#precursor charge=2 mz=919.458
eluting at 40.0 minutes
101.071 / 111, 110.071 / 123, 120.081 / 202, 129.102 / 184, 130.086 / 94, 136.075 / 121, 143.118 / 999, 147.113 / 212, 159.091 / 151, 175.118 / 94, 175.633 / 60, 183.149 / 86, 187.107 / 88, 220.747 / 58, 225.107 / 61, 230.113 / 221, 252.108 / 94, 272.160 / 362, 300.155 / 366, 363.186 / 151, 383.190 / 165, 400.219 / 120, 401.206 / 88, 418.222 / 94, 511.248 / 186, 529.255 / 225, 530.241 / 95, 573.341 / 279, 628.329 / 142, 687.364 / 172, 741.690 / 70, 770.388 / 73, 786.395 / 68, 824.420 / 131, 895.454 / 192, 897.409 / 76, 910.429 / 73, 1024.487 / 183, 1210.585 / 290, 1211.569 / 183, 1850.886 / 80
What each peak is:
y1 +K 147.11
y3 +TD 363.19
y6 +NPL 687.36
y7 +H 824.42
y8 +A 895.45
y9 +E 1024.49
y10 +W 1210.59
b2 +(cam)-LE 300.16
b3 +T 401.21
b4 +Q 529.26
b5 +V 628.33
y1-H2O 129.10
y1-NH3 130.09
b3-H2O 383.19
b4-H2O 511.25
a1 143.12
a2 272.16
internal TQ 230.11
internal HN 252.11
immonium Q 101.07
immonium H 110.07
immonium W 159.09
Top hit: (cam)-LETQVWEAHNPLTDK 70%; alternatively LE(cam)TQVWEAHNPLTDK 5%; alternatively something else 25%
Observed mass: 1836.901 Da

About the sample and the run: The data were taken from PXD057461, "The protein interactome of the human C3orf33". The sample comes from Homo sapiens. Sample conditions: strain: U2OS; material: cells; genotype: stable expression of 3xFlag-tagged C3orf33; treatment: anti-Flag affinity purification; medium: DMEM high glucose with 10% FBS; extract: anti-Flag bead eluate (3xFlag peptide competition). The digestion used trypsin. Spectrometer: Q Exactive.